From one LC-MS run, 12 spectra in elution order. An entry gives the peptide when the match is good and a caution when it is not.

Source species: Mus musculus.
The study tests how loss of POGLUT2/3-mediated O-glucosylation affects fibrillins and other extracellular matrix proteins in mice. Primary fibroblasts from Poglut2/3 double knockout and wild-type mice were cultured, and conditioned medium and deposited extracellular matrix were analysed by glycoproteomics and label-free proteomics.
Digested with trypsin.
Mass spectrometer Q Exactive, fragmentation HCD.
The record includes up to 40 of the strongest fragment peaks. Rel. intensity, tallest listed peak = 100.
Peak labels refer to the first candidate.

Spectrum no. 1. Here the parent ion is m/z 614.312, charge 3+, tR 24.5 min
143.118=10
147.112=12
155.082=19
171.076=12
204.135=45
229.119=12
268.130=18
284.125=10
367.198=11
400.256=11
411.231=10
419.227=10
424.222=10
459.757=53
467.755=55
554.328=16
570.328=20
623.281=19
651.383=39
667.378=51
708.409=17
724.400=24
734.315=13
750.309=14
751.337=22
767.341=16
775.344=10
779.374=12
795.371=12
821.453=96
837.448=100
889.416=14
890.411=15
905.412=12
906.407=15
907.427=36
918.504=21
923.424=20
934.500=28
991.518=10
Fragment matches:
mz,ion
147.112,y1 +K
204.135,y2 +G
400.256,y4 +PV
570.328,y6 +P[Oxidation]G
667.378,y7 +P
724.400,y8 +G
837.448,y9 +P[Oxidation]
419.227,y9++
934.500,y10 +P
467.755,y10++
991.518,y11 +G
367.198,b4
424.222,b5 +G
779.374,b9
907.427,b11 +AG
889.416,b11-H2O
155.082,internal-GP
171.076,internal-P[Oxidation]G
268.130,internal-GPP[Oxidation]
890.411,b11-H2O iso1
Shortlist:
- VGPP[Oxidation]GPSGNAGPP[Oxidation]GPP[Oxidation]GPVGK: 0.60
- none of these: 0.40

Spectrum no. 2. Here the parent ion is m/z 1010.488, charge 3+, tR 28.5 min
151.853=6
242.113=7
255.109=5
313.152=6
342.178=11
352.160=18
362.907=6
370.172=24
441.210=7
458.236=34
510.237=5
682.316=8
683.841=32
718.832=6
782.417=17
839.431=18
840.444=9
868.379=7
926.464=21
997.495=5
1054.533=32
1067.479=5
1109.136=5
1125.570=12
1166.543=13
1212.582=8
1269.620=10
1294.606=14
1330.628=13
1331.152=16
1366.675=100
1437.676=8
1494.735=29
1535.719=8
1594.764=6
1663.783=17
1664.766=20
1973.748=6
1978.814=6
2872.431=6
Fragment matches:
mz,ion
458.236,y4
782.417,y8
839.431,y9 +G
926.464,y10 +S
997.495,y11 +A
1054.533,y12 +G
1125.570,y13 +A
1212.582,y14 +S
1269.620,y15 +G
1366.675,y16 +P
683.841,y16++
1494.735,y18 +GA
1330.628,y31++
242.113,b3 +GPS
370.172,b5 +GA
718.832,b17++
1535.719,b18 +V
1663.783,b20 +GA
441.210,y4-NH3
352.160,b5-H2O
342.178,a5
313.152,internal-PSGA
Shortlist:
- GPSGAP[Oxidation]GPDGNKGEAGAVGAPGSAGASGPGGLPGER: 0.30
- none of these: 0.70

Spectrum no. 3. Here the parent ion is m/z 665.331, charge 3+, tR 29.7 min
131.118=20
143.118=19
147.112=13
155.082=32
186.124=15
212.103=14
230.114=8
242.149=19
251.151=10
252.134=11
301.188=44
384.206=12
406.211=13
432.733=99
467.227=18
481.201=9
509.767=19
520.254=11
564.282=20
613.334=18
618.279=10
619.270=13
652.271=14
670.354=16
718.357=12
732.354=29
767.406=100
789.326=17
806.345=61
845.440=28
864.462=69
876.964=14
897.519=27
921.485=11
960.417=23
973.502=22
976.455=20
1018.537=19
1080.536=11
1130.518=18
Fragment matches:
mz,ion
147.112,y1 +K
301.188,y3 +PG
613.334,y7
670.354,y8 +G
767.406,y9 +P
384.206,y9++
864.462,y10 +P
432.733,y10++
921.485,y11 +G
1018.537,y12 +P
509.767,y12++
976.455,b11
1130.518,b13 +PG
186.124,y2-H2O
143.118,a2
155.082,internal-PG
212.103,internal-NP
252.134,internal-PGP
406.211,internal-PGPPG
467.227,internal-PGPSGA
481.201,internal-PPGNN[Deamidated]
520.254,internal-PGPPGN
Shortlist:
- GLPGPPGNN[Deamidated]GNPGPPGPSGAPGK: 0.55
- GLPGPPGNNGN[Deamidated]PGPPGPSGAPGK: 0.10
- GLPGPPGN[Deamidated]NGNPGPPGPSGAPGK: 0.10
- none of these: 0.25

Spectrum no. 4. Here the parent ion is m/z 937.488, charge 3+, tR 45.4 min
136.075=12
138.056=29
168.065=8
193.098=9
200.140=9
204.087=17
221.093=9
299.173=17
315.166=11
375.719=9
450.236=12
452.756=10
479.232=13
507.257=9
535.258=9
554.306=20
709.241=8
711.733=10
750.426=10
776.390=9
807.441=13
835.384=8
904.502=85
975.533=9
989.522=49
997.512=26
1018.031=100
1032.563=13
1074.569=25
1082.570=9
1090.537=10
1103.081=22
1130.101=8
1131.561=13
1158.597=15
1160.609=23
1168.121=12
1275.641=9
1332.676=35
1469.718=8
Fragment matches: no assignments
Shortlist: unassigned

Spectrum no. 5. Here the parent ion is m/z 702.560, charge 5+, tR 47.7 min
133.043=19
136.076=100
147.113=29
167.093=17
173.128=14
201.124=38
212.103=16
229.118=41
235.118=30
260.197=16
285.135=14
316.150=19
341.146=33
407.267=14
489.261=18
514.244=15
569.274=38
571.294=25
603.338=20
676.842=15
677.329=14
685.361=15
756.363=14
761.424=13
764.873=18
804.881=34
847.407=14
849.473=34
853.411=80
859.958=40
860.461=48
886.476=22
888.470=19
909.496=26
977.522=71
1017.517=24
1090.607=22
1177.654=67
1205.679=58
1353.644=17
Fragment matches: no assignments
Shortlist: unknown

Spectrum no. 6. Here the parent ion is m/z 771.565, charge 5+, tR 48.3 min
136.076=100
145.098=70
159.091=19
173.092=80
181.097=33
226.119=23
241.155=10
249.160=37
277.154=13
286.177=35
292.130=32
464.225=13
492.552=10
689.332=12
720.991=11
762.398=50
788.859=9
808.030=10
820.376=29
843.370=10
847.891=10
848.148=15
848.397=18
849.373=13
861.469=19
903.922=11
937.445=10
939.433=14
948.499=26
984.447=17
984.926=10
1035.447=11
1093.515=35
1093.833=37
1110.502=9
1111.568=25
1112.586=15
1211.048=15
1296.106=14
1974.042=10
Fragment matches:
mz,ion
762.398,y6
861.469,y7 +V
948.499,y8 +S
1111.568,y9 +Y
903.922,y16++
720.991,y19+++ +GHC[Carbamidomethyl]
1211.048,y21++ +PY
984.447,y26+++
173.092,b2 +TA
286.177,b3 +I
145.098,a2
226.119,internal-QP
249.160,internal-IY-CO
277.154,internal-IY
292.130,internal-YQ
464.225,internal-PQTH
136.076,imm. Y
159.091,imm. W
Shortlist:
- TAIYQPQTHPQPAPYGHC[Carbamidomethyl]VTDSGVVYSVGMQWLK, carrying a calcium ion in place of two protons (+37.947 Da) at an undetermined site: 0.40
- none of these: 0.60

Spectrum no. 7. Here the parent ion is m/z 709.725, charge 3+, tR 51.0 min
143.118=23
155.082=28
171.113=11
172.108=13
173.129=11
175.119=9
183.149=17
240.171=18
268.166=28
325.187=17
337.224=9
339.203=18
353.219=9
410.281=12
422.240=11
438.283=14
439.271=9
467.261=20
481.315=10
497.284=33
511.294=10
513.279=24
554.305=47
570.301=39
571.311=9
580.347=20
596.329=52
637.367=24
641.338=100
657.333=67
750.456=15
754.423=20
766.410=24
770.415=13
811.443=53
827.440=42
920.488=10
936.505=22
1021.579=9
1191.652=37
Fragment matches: no assignments
Shortlist: not identified

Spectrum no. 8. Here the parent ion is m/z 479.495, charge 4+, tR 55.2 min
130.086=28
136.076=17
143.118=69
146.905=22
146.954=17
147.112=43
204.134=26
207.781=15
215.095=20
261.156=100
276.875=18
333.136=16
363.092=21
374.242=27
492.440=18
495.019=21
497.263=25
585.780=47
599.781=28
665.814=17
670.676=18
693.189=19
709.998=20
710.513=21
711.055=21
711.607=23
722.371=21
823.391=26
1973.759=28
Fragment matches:
mz,ion
147.112,y1 +K
204.134,y2 +G
261.156,y3 +G
374.242,y4 +I
665.814,y12++
722.371,y13++ +L
823.391,y15++ +SD
130.086,y1-NH3
136.076,imm. Y
Shortlist:
- VGLSDLYNGQILETIGGK, carrying a calcium ion in place of two protons (+37.947 Da) at an undetermined site: 0.40
- none of these: 0.60

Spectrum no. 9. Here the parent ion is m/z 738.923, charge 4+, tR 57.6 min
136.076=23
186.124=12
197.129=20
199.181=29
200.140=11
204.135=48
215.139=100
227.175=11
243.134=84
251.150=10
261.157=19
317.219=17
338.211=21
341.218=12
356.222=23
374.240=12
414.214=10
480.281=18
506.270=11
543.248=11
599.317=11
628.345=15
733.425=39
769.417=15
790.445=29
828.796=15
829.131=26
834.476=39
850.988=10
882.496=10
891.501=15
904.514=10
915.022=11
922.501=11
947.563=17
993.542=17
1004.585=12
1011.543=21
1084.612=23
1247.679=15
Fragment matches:
mz,ion
204.135,y2 +GK
317.219,y3 +I
480.281,y4 +Y
733.425,y7 +PGV
834.476,y8 +T
947.563,y9 +L
1084.612,y10 +H
1247.679,y11 +Y
850.988,y15++
915.022,y16++ +Q
828.796,y22+++
243.134,b2 +EL
356.222,b3 +L
1011.543,b9
506.270,b9++
186.124,y2-H2O
338.211,b3-H2O
922.501,b8-H2O
993.542,b9-H2O
215.139,a2
199.181,internal-LL-CO
227.175,internal-LL
251.150,internal-HL
341.218,internal-NII
414.214,internal-LYH
136.076,imm. Y
829.131,y22+++ iso1
Shortlist:
- ELLIGDK[Carbamidomethyl]NALQNIILYHLTPGVYIGK: 0.65
- ELLIGD[Carbamidomethyl]KNALQNIILYHLTPGVYIGK: 0.10
- none of these: 0.25

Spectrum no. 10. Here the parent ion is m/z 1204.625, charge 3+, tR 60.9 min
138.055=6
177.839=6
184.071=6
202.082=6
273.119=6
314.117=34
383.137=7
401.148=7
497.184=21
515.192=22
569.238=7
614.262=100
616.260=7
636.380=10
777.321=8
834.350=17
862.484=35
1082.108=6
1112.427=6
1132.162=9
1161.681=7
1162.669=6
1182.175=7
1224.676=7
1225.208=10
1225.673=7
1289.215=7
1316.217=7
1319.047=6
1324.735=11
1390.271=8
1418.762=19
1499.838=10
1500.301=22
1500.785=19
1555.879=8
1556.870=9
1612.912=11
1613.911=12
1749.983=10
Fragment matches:
mz,ion
636.380,y6
862.484,y8 +PE
1161.681,y11 +SVL
1555.879,y15
1612.912,y16 +G
1749.983,y17 +H
1082.108,y21++
1224.676,y24++ +SVV
314.117,b3 +C[Pyro-carbamidomethyl]VA
401.148,b4 +S
515.192,b5 +N
614.262,b6 +V
777.321,b7 +Y
834.350,b8 +G
383.137,b4-H2O
497.184,b5-H2O
184.071,internal-SN-H2O
202.082,internal-SN
273.119,internal-ASN
1556.870,y15 iso1
1613.911,y16 iso1
Shortlist:
- C[Pyro-carbamidomethyl]VASNVYGMAQSVVNLSVHGPPTVSVLPEGPVHVK: 0.40
- none of these: 0.60

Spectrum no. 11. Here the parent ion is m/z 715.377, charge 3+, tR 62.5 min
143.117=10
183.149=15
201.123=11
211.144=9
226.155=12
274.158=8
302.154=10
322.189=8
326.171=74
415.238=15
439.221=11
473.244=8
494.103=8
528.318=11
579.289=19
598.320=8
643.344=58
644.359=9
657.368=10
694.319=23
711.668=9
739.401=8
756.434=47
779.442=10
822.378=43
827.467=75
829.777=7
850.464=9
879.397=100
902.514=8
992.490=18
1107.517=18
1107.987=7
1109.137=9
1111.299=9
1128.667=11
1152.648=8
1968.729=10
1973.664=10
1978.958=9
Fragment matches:
mz,ion
322.189,y2 +FR
579.289,y4 +QE
694.319,y5 +D
822.378,y7 +GA
879.397,y8 +G
992.490,y9 +I
1107.517,y10 +D
415.238,b3 +[Carbamidomethyl]-LPF
528.318,b4 +L
643.344,b5 +D
756.434,b6 +I
827.467,b7 +A
1152.648,b10 +PLD
143.117,a1
183.149,internal-PL-CO
211.144,internal-PL
326.171,internal-PLD
473.244,internal-PFLD
657.368,internal-PFLDIA
Shortlist:
- [Carbamidomethyl]-LPFLDIAPLDIGGADQEFR: 0.70
- none of these: 0.30

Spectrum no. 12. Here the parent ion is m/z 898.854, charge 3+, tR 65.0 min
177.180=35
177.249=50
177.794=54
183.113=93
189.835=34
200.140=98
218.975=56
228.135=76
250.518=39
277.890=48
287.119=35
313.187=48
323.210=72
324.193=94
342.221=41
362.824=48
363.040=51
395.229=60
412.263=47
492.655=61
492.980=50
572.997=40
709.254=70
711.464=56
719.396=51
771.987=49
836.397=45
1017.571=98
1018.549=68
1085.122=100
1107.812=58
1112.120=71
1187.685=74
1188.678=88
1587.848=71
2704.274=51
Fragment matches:
mz,ion
719.396,y6
1017.571,y9 +GQL
1187.685,y11 +GL
228.135,b2 +QV
412.263,b4 +LA
323.210,b3-H2O
324.193,b3-NH3
395.229,b4-NH3
200.140,a2
313.187,internal-LAQ
Shortlist:
- QVLALGLAQLVEAAQGLGQLSETVKR with an M+2 precursor: 0.50
- QVLALGLAQLVEAAQ[Deamidated]GLGQLSETVKR with an M+1 precursor: 0.05
- none of these: 0.45